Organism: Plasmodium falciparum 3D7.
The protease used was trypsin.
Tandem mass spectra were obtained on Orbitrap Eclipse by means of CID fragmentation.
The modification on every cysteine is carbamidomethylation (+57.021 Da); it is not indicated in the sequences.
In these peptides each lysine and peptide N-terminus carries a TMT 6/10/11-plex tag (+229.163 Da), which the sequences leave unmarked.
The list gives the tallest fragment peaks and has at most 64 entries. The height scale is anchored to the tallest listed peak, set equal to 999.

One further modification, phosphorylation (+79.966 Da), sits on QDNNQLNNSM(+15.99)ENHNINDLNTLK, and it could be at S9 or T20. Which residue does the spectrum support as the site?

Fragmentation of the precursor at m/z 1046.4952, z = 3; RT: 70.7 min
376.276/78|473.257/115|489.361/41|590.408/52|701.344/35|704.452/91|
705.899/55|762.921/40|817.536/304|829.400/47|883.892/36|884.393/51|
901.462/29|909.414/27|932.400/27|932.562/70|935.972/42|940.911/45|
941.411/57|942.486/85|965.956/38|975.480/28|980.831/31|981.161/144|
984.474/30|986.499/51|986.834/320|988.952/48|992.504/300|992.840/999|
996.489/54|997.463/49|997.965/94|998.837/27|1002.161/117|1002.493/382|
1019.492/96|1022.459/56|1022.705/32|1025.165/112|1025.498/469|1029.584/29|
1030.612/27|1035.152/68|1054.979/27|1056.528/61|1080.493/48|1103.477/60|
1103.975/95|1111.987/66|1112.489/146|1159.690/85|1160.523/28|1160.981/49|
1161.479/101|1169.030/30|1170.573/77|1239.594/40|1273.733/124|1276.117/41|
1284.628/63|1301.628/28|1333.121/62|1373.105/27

The observation of y4 at 704.452, y5 at 817.536 and y9 at 1273.733 is consistent with S9 and inconsistent with T20. The peptide is QDNNQLNNS(+79.97)M(+15.99)ENHNINDLNTLK, with the modification on S9.

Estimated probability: 99%
Annotation: {"y1": 376.276, "b2": 473.257, "y2": 489.361, "y3": 590.408, "b4": 701.344, "y4": 704.452, "y10++": 705.899, "y11++": 762.921, "y5": 817.536, "b5": 829.400, "b13-H3PO4++": 883.892, "b13-H3PO4++ isotope": 884.393, "y6": 932.562, "b14-H3PO4++": 940.911, "b14-H3PO4++ isotope": 941.411, "b6": 942.486, "b15-H3PO4++": 997.463, "b15-H3PO4++ isotope": 997.965, "p-CH4SO+++": 1025.165, "y7-NH3": 1029.584, "b7": 1056.528, "b17-H3PO4++": 1111.987, "b17-H3PO4++ isotope": 1112.489, "y8": 1159.690, "b17++": 1160.981, "b17++ isotope": 1161.479, "b8": 1170.573, "b9-H3PO4": 1239.594, "y9": 1273.733, "y20++": 1333.121, "b21-NH3++": 1373.105}